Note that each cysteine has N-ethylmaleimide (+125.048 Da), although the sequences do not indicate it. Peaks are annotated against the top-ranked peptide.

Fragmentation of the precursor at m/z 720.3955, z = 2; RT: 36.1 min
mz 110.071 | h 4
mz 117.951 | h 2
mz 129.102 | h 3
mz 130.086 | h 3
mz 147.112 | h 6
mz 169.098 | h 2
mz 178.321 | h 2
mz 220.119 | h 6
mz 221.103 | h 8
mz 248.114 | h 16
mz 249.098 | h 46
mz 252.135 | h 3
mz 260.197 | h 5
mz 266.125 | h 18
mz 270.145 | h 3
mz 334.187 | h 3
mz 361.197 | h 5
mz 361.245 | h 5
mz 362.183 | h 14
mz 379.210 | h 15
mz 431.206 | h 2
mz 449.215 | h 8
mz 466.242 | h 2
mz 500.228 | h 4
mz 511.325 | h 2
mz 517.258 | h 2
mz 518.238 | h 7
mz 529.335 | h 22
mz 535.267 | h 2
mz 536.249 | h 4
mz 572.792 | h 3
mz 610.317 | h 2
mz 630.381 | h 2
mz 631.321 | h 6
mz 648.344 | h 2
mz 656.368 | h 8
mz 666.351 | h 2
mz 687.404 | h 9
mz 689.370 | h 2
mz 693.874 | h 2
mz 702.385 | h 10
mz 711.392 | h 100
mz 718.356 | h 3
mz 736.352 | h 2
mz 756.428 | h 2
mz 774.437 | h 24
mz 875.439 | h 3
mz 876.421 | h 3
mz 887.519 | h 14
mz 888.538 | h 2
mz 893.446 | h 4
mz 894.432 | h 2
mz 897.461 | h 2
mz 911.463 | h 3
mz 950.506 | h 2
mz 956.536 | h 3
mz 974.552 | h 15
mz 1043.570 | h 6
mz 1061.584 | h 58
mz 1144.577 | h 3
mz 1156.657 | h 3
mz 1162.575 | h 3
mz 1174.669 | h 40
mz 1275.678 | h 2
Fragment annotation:
  147.112 y1
  260.197 y2
  361.245 y3
  529.335 y5
  630.381 y6
  687.404 y7
  774.437 y8
  887.519 y9
  974.552 y10
  1061.584 y11
  1174.669 y12
  656.368 y13++
  266.125 b2
  379.210 b3
  466.242 b4
  911.463 b9
  129.102 y1-H2O
  130.086 y1-NH3
  511.325 y5-H2O
  756.428 y8-H2O
  956.536 y10-H2O
  1043.570 y11-H2O
  1156.657 y12-H2O
  248.114 b2-H2O
  249.098 b2-NH3
  361.197 b3-H2O
  362.183 b3-NH3
  449.215 b4-NH3
  535.267 b5-H2O
  536.249 b5-NH3
  648.344 b6-H2O
  893.446 b9-H2O
  894.432 b9-NH3
  1275.678 b13-H2O
  711.392 p-H2O++
  169.098 int. PA
  252.135 int. TPA-H2O
  270.145 int. TPA
  110.071 Imm-H
Top hit: QHISSLSGTPATLK
Confidence in the match: 99%
Modifications: none; Chemical formula: C62H106N18O21; Calculated monoisotopic mass: 1438.7780 Da; Mass error: -1.1 ppm; Explained intensity: 85%; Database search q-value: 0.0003; Residues the ladder does not order: P10-A11

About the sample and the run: Species listed for the study: Yarrowia lipolytica and Rhodotorula toruloides. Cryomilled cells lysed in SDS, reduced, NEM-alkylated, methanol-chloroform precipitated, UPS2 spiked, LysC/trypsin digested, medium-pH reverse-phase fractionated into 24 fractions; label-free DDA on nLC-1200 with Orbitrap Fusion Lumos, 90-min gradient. Sample conditions: strain: IFO0880; material: cells; method: label-free data-dependent acquisition, Orbitrap Fusion Lumos. Cleaved with trypsin. Precursor fragmentation: HCD.